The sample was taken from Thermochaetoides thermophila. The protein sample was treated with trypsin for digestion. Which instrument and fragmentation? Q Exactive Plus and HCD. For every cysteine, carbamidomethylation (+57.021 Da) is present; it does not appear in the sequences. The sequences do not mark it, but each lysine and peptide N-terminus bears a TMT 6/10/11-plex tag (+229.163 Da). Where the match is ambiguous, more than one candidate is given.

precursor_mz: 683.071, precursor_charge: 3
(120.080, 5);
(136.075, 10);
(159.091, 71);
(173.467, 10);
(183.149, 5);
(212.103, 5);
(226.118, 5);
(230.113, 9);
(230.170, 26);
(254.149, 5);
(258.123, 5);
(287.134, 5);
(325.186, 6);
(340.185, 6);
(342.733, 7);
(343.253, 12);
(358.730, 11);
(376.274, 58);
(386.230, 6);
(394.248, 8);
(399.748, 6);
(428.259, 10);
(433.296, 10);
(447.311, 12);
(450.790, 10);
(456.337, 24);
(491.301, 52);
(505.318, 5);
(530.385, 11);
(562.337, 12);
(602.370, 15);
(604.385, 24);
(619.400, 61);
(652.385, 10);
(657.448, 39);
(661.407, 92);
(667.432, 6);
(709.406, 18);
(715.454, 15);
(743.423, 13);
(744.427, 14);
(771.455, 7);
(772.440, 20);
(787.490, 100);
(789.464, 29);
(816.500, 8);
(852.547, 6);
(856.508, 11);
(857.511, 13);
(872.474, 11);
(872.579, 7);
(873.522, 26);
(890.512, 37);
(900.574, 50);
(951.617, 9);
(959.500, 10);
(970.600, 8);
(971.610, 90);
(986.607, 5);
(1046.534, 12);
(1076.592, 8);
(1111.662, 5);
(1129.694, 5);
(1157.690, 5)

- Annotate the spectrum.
    136.08 imm(Y)
  159.09 imm(W)
  212.10 int. TQ-H2O
  230.11 int. TQ
  230.17 tag ion
  258.12 int. AW
  287.13 int. TQG
  343.25 b(1)
  376.27 y(1)
  386.23 y(5)-H2O++
  456.34 b(2)
  491.30 y(2)
  604.39 y(3)
  619.40 b(3)
  661.41 y(4)
  771.46 y(5)-H2O
  772.44 y(5)-NH3
  787.49 b(5)
  789.46 y(5)
  872.58 a(6)
  890.51 y(6)
  900.57 b(6)
  971.61 b(7)
  1076.59 y(7)
  1129.69 a(8)
  1157.69 b(8)

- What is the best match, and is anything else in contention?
  #1 IIYPALAWTQGLDK, confident